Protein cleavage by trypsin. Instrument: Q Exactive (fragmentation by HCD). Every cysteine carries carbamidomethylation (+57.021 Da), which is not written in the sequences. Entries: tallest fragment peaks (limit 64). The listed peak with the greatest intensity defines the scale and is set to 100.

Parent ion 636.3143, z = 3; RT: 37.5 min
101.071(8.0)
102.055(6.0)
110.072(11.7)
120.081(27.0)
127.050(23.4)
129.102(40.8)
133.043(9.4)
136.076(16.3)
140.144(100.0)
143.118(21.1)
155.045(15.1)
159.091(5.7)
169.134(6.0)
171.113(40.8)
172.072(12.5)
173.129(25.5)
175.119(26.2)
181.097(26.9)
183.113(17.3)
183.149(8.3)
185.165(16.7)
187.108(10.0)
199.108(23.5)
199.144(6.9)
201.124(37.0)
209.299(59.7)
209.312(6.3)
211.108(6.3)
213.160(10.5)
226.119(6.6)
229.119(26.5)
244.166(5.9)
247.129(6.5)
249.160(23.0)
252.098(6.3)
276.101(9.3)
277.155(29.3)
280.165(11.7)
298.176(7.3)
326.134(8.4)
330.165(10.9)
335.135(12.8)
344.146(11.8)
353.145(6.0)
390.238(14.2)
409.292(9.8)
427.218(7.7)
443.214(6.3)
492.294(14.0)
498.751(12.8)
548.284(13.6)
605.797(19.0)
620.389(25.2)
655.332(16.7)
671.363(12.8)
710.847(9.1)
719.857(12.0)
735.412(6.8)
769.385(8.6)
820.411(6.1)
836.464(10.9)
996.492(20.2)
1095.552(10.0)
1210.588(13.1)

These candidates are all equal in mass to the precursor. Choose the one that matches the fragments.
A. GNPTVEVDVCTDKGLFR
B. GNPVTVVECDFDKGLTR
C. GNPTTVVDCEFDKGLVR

It is A, GNPTVEVDVCTDKGLFR.

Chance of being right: 0.99
Peak annotations: 175.12: y1, 492.29: y4, 620.39: y5, 735.41: y6, 836.46: y7, 996.49: y8, 498.75: y8 2+, 1095.55: y9, 548.28: y9 2+, 1210.59: y10, 605.80: y10 2+, 655.33: y11 2+, 719.86: y12 2+, 769.39: y13 2+, 172.07: b2, 710.85: y12-H2O 2+, 155.05: b2-NH3, 252.10: b3-NH3, 353.15: b4-NH3, 280.17: PTV-H2O internal, 298.18: PTV internal, 326.13: EVD-H2O internal, 330.17: TVE internal, 344.15: EVD internal, 427.22: PTVE internal, 443.21: VEVD internal, 102.06: imm. E, 120.08: imm. F, 133.04: imm. C(cam)